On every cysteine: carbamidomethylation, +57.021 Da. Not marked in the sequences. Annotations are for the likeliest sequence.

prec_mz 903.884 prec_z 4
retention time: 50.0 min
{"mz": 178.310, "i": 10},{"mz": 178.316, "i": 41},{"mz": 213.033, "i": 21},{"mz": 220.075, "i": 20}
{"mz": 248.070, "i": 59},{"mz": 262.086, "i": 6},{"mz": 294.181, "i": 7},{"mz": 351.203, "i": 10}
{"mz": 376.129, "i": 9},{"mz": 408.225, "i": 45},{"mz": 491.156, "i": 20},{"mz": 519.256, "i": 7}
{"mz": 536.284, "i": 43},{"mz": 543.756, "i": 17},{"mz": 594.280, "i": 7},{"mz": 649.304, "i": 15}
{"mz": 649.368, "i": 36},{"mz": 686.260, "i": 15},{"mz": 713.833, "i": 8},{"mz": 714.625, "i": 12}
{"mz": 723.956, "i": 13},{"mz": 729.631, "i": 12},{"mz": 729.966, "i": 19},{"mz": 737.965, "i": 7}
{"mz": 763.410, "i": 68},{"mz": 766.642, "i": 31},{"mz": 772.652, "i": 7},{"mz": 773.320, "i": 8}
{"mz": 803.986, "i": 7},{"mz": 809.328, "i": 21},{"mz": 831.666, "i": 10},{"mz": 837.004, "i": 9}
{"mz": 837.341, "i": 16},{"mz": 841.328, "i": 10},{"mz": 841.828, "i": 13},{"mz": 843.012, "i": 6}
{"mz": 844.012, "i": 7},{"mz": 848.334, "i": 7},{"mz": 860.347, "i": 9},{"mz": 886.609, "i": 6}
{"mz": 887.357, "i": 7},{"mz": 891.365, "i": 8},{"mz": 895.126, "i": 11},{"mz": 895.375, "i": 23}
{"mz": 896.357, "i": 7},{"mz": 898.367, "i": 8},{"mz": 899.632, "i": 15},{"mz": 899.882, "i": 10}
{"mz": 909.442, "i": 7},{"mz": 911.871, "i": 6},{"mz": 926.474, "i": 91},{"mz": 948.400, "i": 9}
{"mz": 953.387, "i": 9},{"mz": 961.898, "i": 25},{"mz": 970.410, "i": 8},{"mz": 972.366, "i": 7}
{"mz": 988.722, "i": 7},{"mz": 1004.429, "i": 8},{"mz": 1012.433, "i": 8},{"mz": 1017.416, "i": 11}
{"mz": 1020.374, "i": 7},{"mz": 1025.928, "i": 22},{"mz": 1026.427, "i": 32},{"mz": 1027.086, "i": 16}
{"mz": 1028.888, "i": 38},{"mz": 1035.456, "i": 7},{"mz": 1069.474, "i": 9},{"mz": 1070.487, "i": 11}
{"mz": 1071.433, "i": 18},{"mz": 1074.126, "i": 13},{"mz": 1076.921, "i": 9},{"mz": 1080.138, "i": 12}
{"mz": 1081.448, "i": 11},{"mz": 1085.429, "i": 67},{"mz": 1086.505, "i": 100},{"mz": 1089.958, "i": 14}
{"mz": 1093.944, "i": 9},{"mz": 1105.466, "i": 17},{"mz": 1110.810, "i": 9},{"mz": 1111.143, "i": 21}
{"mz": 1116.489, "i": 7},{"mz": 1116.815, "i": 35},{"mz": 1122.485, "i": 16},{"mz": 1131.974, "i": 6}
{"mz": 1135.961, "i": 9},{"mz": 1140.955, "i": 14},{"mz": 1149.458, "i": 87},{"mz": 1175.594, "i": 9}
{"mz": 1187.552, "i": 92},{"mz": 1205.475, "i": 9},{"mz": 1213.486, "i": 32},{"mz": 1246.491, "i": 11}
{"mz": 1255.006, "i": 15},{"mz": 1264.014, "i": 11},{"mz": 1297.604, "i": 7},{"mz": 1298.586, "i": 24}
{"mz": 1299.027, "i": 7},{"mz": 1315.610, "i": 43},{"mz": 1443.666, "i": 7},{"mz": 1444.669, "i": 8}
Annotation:
- 1086.51: y9
- 1187.55: y10
- 926.47: y8
- 1149.46: b18^2
- 763.41: y7
- 1085.43: b17^2
- 248.07: b2
- 408.23: y4
- 536.28: y5
- 1315.61: y11
- 1028.89: b16^2
- 649.37: y6
- 1026.43: b24^3
- 1213.49: b19^2
- 766.64: b18^3
- 1298.59: y11-NH3
- 809.33: b19^3
- 491.16: b4
- 220.08: a2
- 543.76: y9^2
- 1122.49: y27^3
- 686.26: b16^3
- 1255.01: b20-H2O^2
- 899.63: prec-NH3^4
- 649.30: y11-H2O^2
- 1140.96: b18-NH3^2
- 841.83: b13^2+i
- 723.96: b17^3
- 1264.01: b20^2
- 1070.49: y9-NH3+i
- 899.88: prec-NH3^4+i
- 351.20: y3
- 841.33: b13^2
- 1069.47: y9-NH3
- 1076.92: b17-NH3^2
- 376.13: b3
- 1444.67: y12+i
- 988.72: b23^3
- 1297.60: y11-H2O
- 909.44: y8-NH3
- 1020.37: b16-NH3^2
- 594.28: y10^2
- 519.26: y5-NH3
- 1443.67: y12
- 294.18: y2
- 896.36: b21^3
- 262.09: int TC
- 843.01: b20^3
Candidates:
1. SCQDIN[+0.9840]ECEHRNHTCNLQQTCYNLQGGFK 0.40
2. SCQDINECEHRN[+0.9840]HTCNLQQTCYNLQGGFK 0.35
3. SCQDINECEHRNHTCN[+0.9840]LQQTCYNLQGGFK 0.15
The fragments leave the site open.
From protein: Fibulin-5 (FBLN5, Q9UBX5); Residues: 285-313; Neutral mass: 3611.507 Da

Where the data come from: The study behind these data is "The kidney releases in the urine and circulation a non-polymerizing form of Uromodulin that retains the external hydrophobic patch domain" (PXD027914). Organism of origin: Homo sapiens. Sample details: method: Orbitrap Fusion Lumos, trypsin digest, EThcD. Digestion of the proteins employed trypsin. Dissociation method: HCD.